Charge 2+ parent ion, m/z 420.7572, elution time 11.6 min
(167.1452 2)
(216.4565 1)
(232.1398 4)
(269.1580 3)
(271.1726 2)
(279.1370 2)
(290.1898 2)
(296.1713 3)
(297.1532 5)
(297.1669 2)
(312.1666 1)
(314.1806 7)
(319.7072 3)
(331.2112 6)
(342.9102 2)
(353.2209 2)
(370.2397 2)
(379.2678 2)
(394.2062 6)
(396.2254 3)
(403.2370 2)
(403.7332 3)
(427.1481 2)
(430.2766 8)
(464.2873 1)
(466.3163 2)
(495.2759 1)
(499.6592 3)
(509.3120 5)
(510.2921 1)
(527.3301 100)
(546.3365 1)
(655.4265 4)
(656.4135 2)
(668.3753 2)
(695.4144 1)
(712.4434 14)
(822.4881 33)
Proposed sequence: QGKPVVGR, 99%
Modified residues: none | Chemical formula: C36H65N13O10 | Matched intensity: 66% | Bonds covered: 6 of 7 | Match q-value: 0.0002 | From protein: TldD/PmbA family protein (CCNA_02915, A0A0H3CB00) | Organism: Caulobacter vibrioides | Order not shown by the fragments: G7-R8
Assigned peaks:
232.14: y(2)
296.17: b(3)-H2O
297.15: b(3)-NH3
314.18: b(3)
319.71: y(6)-NH3(2+)
331.21: y(3)
353.22: int. PVVG
394.21: b(4)-NH3
430.28: y(4)
527.33: y(5)
655.43: y(6)
695.41: y(7)-NH3
712.44: y(7)

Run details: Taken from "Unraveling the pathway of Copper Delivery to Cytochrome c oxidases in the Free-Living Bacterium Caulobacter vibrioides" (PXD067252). The specimen is from Caulobacter vibrioides NA1000. Recorded for this sample: strain: NA1000; material: whole cells. Proteins were digested with trypsin. Instrument used: timsTOF Pro.